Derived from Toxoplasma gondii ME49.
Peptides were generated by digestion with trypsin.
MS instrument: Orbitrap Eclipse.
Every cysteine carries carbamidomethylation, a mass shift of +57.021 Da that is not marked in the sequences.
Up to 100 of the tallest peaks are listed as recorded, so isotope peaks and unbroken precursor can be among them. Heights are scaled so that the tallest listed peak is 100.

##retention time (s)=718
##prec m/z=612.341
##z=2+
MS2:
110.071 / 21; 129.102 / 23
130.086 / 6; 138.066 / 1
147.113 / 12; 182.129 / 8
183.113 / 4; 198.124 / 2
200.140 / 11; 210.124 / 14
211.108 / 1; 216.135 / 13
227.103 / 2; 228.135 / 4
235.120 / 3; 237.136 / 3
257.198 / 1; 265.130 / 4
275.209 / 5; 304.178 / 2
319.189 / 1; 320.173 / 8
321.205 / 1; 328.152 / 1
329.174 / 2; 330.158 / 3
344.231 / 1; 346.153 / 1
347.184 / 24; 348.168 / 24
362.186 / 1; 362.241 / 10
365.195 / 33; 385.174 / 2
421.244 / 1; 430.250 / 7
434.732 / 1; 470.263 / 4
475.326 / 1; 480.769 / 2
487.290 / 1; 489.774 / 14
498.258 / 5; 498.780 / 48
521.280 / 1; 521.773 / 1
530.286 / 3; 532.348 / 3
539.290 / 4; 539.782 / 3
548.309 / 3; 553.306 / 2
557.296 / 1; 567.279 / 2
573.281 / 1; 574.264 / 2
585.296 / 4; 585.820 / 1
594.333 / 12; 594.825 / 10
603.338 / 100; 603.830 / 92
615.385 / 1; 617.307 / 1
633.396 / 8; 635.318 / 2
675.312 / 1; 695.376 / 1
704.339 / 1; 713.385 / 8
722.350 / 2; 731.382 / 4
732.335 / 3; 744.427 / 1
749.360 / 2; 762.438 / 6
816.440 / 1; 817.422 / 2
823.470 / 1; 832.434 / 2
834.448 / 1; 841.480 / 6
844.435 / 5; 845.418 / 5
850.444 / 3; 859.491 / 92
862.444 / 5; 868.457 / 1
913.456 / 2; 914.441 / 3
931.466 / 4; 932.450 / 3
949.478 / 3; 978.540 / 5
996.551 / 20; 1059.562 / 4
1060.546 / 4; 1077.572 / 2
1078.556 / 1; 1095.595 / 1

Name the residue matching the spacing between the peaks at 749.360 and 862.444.
The separation is 113.084, consistent with leucine or isoleucine (L/I) at residue mass 113.084.

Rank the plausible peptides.
QVHPETGISKK, secure, 99%

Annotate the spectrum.
603.34 → precursor-H2O++
603.83 → precursor-NH3++
859.49 → y8
498.78 → y9++
365.20 → b3
347.18 → b3-H2O
348.17 → b3-NH3
129.10 → y1-H2O
110.07 → imm(H)
996.55 → y9
210.12 → b2-H2O
489.77 → y9-H2O++
216.14 → SK internal
147.11 → y1
200.14 → a2
362.24 → y3
633.40 → y6
430.25 → y8++
841.48 → y8-H2O
130.09 → y1-NH3
762.44 → y7
275.21 → y2
978.54 → y9-H2O
845.42 → b8-NH3
862.44 → b8
844.44 → b8-H2O
498.26 → PETGI internal
931.47 → b9-H2O
539.29 → b10++
228.14 → b2
1059.56 → b10-H2O
1060.55 → b10-NH3
949.48 → b9
530.29 → b10-H2O++
235.12 → HP internal
932.45 → b9-NH3
732.34 → b7-NH3
548.31 → y10++
532.35 → y5
237.14 → VH internal
385.17 → PETG internal
1077.57 → b10
574.26 → b5-NH3
749.36 → b7
198.12 → SK-H2O internal
227.10 → PE internal
257.20 → y2-H2O
328.15 → PET internal
573.28 → b5-H2O
344.23 → y3-H2O
675.31 → b6-NH3
475.33 → y4
211.11 → b2-NH3
834.45 → a8
744.43 → y7-H2O
421.24 → y8-H2O++
615.39 → y6-H2O

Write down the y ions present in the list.
y1, y2, y3, y4, y5, y6, y7, y8, y9 and y10.

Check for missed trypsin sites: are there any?
Yes: after K10 (1 in all).

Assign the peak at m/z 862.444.
Identity of m/z 862.444: b8 - the first 8 residues (QVHPETGI), charge 1+.

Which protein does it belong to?
Histone H2B (TGME49_305160, A0A125YHE2), residues 39 to 49; the same sequence is also encoded elsewhere (other genes: 1).